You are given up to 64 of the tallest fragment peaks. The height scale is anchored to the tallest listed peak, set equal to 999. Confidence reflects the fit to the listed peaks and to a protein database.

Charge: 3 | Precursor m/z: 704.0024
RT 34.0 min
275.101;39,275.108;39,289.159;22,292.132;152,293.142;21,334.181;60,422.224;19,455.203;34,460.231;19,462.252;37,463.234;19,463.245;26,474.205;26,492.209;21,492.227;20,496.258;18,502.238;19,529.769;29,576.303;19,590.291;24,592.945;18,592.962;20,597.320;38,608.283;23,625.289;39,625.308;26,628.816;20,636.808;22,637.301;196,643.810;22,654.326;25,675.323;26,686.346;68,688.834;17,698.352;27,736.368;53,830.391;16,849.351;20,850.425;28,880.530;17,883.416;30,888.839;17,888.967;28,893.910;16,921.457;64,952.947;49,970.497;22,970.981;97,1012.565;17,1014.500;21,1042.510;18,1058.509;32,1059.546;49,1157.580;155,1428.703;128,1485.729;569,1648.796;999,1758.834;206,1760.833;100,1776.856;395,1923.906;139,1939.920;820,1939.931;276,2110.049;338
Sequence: AVYQYGGVDVHGQVPSYDR (99%)
Mods: none; Elemental formula: C94H136N26O30; Calculated monoisotopic mass: 2108.9916 Da; Mass error: -2.9 ppm; Matched intensity: 67%; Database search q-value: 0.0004; Measured neutral mass: 2108.985 Da; Termini: one end was not made by the enzyme; Residues whose order the peaks leave open: A1-V2, G12-Q13, P15-R19
Labelled peaks: internal-YQ (292.132) | b3 (334.181) | y9²⁺ (529.769) | b5-NH3 (608.283) | b5 (625.308) | y11²⁺ (636.808) | y5 (637.301) | y12²⁺ (686.346) | y6 (736.368) | y8 (921.457) | y9 (1058.509) | y10 (1157.580) | y13 (1428.703) | y14 (1485.729) | y15 (1648.796) | y16-H2O (1758.834) | y16 (1776.856) | y17 (1939.920)

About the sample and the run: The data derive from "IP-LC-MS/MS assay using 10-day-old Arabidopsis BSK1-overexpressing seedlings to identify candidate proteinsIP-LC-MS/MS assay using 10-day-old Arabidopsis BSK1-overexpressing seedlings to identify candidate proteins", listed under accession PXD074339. Sampled organism(s): Arabidopsis thaliana. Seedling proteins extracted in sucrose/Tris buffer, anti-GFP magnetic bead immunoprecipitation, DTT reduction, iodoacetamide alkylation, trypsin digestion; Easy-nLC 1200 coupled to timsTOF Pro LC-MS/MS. The protease used was trypsin. Fragment spectra were generated by CID and measured on timsTOF Pro.